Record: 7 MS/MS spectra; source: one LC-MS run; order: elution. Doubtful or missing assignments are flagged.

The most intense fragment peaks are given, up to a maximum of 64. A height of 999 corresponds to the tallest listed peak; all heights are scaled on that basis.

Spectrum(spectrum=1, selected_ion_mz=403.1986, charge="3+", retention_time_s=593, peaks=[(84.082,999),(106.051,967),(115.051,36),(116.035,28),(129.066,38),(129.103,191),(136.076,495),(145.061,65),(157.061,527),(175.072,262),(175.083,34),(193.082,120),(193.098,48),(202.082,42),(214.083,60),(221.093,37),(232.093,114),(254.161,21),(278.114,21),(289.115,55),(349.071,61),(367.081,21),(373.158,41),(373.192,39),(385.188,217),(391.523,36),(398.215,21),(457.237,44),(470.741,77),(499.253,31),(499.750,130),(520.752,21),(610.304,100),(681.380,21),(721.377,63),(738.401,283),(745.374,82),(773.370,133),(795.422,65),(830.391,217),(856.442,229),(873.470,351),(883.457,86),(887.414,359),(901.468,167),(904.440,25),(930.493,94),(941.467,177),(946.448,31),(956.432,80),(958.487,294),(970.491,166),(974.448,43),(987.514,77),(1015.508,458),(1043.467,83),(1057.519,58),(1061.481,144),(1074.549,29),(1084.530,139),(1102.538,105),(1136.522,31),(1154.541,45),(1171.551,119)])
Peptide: unassigned

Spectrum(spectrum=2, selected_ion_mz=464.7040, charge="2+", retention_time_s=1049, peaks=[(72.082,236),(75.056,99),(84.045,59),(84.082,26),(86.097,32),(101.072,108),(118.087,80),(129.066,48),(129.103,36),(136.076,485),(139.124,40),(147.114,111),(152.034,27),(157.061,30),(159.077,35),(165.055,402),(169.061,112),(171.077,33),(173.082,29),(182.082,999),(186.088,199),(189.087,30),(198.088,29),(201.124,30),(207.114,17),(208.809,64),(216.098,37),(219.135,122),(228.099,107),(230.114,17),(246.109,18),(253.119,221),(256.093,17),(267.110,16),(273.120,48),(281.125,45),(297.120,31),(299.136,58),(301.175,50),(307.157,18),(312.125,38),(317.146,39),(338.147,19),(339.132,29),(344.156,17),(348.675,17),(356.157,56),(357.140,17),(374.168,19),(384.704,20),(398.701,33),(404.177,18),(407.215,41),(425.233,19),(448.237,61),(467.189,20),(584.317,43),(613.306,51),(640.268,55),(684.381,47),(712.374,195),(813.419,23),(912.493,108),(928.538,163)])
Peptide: GQSTQSSAY [good]
Assignments:
  182.082 y1
  136.076 immonium Y
  253.119 y2
  186.088 b2
  169.061 b2-NH3
  101.072 immonium Q
  228.099 int(SSA-H2O)
  84.045 immonium Q-NH3
  299.136 int(QST-H2O)
  356.157 b4-H2O
  273.120 b3
  317.146 int(QST)
  216.098 int(QS)
  159.077 int(SA)
  171.077 int(ST-H2O)
  189.087 int(ST)
  198.088 int(QS-H2O)
  374.168 b4
  246.109 int(SSA)
  404.177 int(STQS)
  230.114 int(TQ)
  357.140 b4-NH3
  256.093 b3-NH3

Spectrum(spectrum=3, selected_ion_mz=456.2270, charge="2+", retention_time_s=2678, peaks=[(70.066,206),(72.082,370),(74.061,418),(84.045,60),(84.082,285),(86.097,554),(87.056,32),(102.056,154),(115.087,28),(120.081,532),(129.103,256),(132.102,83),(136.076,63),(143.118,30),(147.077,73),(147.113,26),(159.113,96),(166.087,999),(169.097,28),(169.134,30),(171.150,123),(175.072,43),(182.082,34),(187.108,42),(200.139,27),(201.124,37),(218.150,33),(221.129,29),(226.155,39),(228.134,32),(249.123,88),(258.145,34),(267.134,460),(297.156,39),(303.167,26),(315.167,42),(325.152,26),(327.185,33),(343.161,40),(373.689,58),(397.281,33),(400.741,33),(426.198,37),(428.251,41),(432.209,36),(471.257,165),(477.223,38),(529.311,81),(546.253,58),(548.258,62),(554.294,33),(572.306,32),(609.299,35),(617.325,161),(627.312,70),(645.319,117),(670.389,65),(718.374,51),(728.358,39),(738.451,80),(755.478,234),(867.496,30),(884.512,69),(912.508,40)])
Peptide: SSKEGGVTF [good]
Assignments:
  166.087 y1
  120.081 immonium F
  267.134 y2
  74.061 immonium T
  72.082 immonium V
  84.082 immonium K-NH3
  617.325 a7
  102.056 immonium E
  645.319 b7
  249.123 y2-H2O
  147.077 a2
  627.312 b7-H2O
  84.045 immonium E-H2O
  373.689 b8^2
  546.253 b6
  175.072 b2
  315.167 int(KEG)
  343.161 int(EGGV)
  728.358 b8-H2O
  297.156 int(KEG-H2O)
  201.124 int(VT)
  432.209 b4
  258.145 int(KE)
  303.167 b3

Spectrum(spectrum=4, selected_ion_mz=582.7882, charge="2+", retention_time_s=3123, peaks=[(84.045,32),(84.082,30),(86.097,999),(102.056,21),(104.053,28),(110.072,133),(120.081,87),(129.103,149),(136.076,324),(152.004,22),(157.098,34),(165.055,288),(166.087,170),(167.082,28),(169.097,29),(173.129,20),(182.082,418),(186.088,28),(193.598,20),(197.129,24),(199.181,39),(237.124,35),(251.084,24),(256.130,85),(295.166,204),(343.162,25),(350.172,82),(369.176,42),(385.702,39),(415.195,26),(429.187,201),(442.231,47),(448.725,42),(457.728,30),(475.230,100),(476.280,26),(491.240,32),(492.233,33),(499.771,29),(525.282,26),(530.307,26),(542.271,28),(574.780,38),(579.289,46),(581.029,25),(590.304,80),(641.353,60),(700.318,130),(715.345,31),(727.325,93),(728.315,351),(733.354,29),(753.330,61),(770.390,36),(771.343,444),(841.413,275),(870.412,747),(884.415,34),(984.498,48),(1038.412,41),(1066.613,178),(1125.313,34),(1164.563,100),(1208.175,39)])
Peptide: YQHPSSAVLY [good]
Assignments:
  86.097 immonium L/I
  870.412 b8
  771.343 b7
  182.082 y1
  136.076 immonium Y
  295.166 y2
  429.187 b3
  110.072 immonium H
  1164.563 prec
  753.330 b7-H2O
  442.231 int(PSSAV)
  84.045 immonium Q-NH3
  343.162 int(PSSA)

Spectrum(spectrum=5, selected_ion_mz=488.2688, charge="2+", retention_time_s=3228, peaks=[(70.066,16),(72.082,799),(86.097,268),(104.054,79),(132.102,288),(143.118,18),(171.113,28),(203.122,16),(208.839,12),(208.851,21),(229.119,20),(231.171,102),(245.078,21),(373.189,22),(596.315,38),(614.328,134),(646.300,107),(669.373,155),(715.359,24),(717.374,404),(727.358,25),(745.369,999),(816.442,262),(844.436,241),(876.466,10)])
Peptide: VPRSSSMVL [good]
Assignments:
  745.369 b7
  72.082 immonium V
  717.374 a7
  132.102 y1
  86.097 immonium L/I
  816.442 a8
  844.436 b8
  614.328 b6
  646.300 int(PRSSSM)
  231.171 y2
  104.054 immonium M
  596.315 b6-H2O
  727.358 b7-H2O
  373.189 b7^2
  70.066 immonium P
  876.466 y8

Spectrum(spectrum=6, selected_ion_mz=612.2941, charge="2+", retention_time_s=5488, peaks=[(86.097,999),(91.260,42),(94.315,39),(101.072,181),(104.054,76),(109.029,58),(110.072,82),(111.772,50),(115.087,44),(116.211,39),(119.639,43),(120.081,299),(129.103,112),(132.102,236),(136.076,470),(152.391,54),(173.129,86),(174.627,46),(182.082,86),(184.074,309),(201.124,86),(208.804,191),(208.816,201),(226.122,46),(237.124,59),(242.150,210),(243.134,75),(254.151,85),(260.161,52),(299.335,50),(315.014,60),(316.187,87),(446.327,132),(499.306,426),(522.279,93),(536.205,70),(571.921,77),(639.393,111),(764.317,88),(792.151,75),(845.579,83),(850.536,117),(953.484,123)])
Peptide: unassigned

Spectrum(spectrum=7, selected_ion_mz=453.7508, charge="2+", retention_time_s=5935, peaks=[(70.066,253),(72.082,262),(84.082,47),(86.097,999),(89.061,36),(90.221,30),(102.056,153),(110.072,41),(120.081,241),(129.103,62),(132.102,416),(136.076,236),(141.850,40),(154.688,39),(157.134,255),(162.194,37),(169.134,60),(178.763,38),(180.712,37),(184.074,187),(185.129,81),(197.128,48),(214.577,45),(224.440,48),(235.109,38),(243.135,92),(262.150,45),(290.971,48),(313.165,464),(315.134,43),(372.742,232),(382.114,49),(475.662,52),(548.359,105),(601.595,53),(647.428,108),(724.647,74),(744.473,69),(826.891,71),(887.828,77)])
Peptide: no confident match

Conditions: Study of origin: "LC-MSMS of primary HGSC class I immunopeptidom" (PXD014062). The sample was taken from Homo sapiens. Sample conditions: material: ovarian tumor tissue; clinical group: high-grade serous ovarian carcinoma; extract: MHC class I immunoprecipitated peptides (W6/32). Sample preparation did not include digestion with a protease. The mass spectrometer was Q Exactive HF.